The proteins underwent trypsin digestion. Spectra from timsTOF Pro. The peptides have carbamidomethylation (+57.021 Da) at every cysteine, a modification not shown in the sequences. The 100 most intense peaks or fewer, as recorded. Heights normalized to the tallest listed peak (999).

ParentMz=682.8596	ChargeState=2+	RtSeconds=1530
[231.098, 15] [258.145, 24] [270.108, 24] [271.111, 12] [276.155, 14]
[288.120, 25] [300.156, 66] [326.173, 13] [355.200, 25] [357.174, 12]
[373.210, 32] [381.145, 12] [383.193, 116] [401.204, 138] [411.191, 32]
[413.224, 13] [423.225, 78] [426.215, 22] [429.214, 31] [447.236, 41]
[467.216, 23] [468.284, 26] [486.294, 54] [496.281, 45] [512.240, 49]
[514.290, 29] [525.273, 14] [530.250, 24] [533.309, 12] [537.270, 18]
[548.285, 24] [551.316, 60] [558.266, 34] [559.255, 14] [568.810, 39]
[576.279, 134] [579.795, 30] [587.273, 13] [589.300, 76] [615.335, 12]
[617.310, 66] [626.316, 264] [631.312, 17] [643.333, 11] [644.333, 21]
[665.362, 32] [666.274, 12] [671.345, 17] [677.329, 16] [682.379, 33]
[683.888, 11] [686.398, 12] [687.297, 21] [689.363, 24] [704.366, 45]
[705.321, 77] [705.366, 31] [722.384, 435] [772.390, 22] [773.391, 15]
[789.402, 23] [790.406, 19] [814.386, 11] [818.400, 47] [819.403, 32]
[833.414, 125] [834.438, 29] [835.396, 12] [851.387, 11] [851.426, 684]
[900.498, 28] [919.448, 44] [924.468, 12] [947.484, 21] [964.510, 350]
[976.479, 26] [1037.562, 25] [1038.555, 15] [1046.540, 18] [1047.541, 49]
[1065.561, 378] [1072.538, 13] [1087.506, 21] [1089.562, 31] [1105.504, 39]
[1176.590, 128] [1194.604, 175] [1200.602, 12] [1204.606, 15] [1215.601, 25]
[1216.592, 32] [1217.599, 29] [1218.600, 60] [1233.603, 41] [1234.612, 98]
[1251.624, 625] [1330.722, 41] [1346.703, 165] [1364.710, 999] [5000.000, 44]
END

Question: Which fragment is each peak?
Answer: 231.098 = int ET, 258.145 = y2-18, 270.108 = int GET-18, 276.155 = y2, 288.120 = int GET, 300.156 = b3, 373.210 = a4, 383.193 = b4-18, 401.204 = b4, 423.225 = y3, 426.215 = y7^2, 447.236 = int GNKF, 486.294 = a5, 496.281 = b5-18, 514.290 = b5, 533.309 = y4-18, 551.316 = y4, 615.335 = a6, 617.310 = y11-18^2, 626.316 = y11^2, 643.333 = b6, 665.362 = y5, 704.366 = y6-18, 705.366 = y6-18 13C, 722.384 = y6, 833.414 = y7-18, 851.426 = y7, 947.484 = y8-17, 964.510 = y8, 1047.541 = y9-18, 1065.561 = y9, 1072.538 = b10-17, 1089.562 = b10, 1176.590 = y10-18, 1194.604 = y10, 1200.602 = b11-18, 1218.600 = b11, 1233.603 = y11-18, 1251.624 = y11, 1364.710 = precursor

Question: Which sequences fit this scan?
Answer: {"IGETIEGNKFEK": "99%"}

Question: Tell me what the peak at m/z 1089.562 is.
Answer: That peak, m/z 1089.562, is b10: the first 10 residues (IGETIEGNKF), charge 1+.